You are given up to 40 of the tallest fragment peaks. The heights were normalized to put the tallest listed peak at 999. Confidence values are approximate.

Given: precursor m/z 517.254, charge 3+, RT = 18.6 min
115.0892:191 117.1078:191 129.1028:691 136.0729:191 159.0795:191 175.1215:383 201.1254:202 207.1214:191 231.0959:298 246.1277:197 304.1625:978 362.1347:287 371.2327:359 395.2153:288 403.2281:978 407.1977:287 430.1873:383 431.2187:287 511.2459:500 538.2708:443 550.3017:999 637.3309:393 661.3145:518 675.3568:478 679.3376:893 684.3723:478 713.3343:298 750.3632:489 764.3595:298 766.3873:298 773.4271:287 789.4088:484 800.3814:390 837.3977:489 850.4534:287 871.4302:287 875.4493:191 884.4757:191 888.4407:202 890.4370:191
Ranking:
* VGKEDPSSAEFVER, probability 0.99
Theoretical neutral mass: 1548.7420 Da; Intensity explained: 47%; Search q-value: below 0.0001; Precursor neutral mass: 1548.740 Da
Fragment annotation: y1 (175.1215); y2 (304.1625); y3 (403.2281); y4 (550.3017); y5 (679.3376); y6 (750.3632); y7 (837.3977); y9++ (511.2459); b7 (713.3343); b8 (800.3814); b9 (871.4302); a2 (129.1028)

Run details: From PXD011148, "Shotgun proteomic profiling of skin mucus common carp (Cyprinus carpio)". This sample is of Cyprinus carpio origin. Conditions of this sample: material: skin mucus; treatment: non-exposed control; group: non-exposed control. Digestion protease: trypsin. Spectra from TripleTOF 5600.